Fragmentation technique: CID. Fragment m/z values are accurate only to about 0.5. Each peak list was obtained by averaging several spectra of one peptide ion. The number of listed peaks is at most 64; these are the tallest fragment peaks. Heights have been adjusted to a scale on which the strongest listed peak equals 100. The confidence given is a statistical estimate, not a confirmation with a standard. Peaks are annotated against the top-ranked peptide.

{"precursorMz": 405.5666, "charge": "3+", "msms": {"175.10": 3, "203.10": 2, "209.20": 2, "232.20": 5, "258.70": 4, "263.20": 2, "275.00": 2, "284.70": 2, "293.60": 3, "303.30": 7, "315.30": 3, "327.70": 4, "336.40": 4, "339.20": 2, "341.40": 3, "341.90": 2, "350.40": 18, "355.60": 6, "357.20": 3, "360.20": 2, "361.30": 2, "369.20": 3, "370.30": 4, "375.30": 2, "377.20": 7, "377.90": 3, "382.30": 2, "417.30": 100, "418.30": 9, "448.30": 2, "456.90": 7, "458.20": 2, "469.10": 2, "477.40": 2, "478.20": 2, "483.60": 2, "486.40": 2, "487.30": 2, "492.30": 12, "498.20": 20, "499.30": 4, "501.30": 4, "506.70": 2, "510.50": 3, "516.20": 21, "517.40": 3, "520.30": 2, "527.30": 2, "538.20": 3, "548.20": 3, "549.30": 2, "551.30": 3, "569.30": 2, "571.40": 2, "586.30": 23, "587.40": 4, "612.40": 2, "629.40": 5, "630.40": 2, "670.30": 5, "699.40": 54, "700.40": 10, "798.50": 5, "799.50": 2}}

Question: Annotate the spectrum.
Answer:
175.10: y1 +R
232.20: y2 +G
303.30: y3 +A
417.30: y4 +N
516.20: y5 +V
258.70: y5++
629.40: y6 +L
315.30: y6++
357.20: b3 +KLD
458.20: b4 +T
586.30: b5 +Q
699.40: b6 +L
350.40: b6++
798.50: b7 +V
456.90: b8++ +N
492.30: b9++ +A
418.30: y4 M+1
587.40: b5 M+1
630.40: y6 M+1
700.40: b6 M+1
799.50: b7 M+1

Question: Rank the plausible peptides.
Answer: KLDTQLVNAGR
Confidence in the match: very high